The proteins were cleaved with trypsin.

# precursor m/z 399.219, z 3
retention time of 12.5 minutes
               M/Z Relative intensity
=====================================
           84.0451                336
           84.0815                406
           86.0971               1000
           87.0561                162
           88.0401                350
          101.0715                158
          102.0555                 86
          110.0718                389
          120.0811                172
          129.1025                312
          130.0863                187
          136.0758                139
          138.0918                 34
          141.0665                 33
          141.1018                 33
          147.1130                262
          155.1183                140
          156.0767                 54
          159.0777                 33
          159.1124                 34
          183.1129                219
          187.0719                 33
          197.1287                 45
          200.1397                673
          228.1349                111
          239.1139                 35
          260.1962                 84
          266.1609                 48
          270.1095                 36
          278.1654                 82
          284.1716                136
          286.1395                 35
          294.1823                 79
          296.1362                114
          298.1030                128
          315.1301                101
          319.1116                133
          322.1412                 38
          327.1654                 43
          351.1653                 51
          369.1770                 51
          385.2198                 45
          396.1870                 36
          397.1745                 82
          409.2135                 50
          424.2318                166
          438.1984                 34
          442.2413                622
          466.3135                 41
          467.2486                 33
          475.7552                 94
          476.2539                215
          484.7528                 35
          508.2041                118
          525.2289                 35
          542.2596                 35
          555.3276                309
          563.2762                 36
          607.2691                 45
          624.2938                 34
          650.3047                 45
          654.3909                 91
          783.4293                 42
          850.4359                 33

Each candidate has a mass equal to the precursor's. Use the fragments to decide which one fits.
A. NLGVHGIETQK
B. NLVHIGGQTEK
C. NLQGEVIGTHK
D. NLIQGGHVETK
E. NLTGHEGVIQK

C

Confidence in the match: confident
Annotated peaks: {"imm(E-H2O)": 84.0451, "imm(K-NH3)": 84.0815, "imm(L/I)": 86.0971, "a1": 87.0561, "imm(Q)": 101.0715, "imm(E)": 102.0555, "imm(H)": 110.0718, "y1-H2O": 129.1025, "y1-NH3": 130.0863, "int(GT-H2O)": 141.0665, "y1": 147.1130, "int(GT)": 159.0777, "int(GE)": 187.0719, "a2": 200.1397, "b2": 228.1349, "int(TH)": 239.1139, "y2-H2O": 266.1609, "y5^2+": 278.1654, "y2": 284.1716, "int(GEV)": 286.1395, "int(GTH)": 296.1362, "int(QGE)": 315.1301, "y3": 385.2198, "b4-NH3": 396.1870, "y4-H2O": 424.2318, "y4": 442.2413, "y9-H2O^2+": 475.7552, "y9-NH3^2+": 476.2539, "y9^2+": 484.7528, "b5-NH3": 525.2289, "b5": 542.2596, "y5": 555.3276, "b6-NH3": 624.2938, "y6": 654.3909, "y7": 783.4293}